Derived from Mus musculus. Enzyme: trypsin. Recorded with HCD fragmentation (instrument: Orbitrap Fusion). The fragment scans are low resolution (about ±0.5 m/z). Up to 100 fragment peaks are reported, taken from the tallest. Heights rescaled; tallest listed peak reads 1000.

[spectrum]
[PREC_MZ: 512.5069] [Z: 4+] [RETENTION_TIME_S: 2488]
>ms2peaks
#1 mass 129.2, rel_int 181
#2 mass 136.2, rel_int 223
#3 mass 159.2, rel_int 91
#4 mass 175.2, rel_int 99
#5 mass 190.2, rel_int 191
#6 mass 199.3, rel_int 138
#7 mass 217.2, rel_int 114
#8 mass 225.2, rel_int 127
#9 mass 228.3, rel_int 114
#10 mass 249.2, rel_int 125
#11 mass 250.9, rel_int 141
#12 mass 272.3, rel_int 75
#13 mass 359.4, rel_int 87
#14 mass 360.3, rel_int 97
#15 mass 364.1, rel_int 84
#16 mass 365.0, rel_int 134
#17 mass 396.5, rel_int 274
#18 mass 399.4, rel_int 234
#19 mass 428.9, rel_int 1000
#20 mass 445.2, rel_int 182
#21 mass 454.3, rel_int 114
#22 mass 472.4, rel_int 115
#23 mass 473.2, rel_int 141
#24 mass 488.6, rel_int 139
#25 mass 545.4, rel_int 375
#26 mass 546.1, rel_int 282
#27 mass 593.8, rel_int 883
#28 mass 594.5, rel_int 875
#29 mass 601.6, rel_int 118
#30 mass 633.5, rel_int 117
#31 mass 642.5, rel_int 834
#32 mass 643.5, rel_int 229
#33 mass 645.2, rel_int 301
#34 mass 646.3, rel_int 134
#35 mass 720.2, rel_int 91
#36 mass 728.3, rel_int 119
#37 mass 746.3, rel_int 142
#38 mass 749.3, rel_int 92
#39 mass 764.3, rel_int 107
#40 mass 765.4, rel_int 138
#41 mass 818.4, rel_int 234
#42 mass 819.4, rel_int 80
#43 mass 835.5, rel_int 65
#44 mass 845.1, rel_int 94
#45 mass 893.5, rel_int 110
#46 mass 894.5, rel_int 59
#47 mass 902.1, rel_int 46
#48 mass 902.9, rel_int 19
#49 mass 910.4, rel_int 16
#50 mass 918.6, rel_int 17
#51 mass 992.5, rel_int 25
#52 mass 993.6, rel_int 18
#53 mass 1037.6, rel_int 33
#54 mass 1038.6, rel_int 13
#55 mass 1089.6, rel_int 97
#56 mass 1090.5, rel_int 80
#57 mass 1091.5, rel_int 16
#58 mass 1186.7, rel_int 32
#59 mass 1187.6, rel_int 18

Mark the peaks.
{"y1 +R": 175.2, "y3 +QG": 360.3, "y4 +L": 473.2, "y6 +EY": 765.4, "y7 +K": 893.5, "y8 +V": 992.5, "y9 +P": 1089.6, "y9^2+": 545.4, "y9^3+": 364.1, "y10 +P": 1186.7, "y10^2+": 593.8, "y10^3+": 396.5, "y11^2+ +P": 642.5, "y11^3+": 428.9, "b2 +SH": 225.2, "b4 +GY": 445.2, "b7 +MST": 764.3, "b6-H2O": 645.2, "b7-H2O": 746.3, "b10-H2O": 1037.6, "b15-H2O^2+": 835.5, "imm Y": 136.2, "b6-H2O 13C": 646.3, "y7 13C": 894.5, "y8 13C": 993.6, "b10-H2O 13C": 1038.6, "y9 13C": 1090.5, "y10 13C": 1187.6}

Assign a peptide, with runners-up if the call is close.
SHGYMSTPPPVKEYLQGR 99%

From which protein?
Protein FAM210A (Fam210a, Q8BGY7), residues 219 to 236.

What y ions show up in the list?
y1, y3, y4, y6, y7, y8, y9, y10 and y11.

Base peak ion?
The signal at m/z 428.9 corresponds to y11^3+, namely the last 11 residues (PPPVKEYLQGR), charge 3+.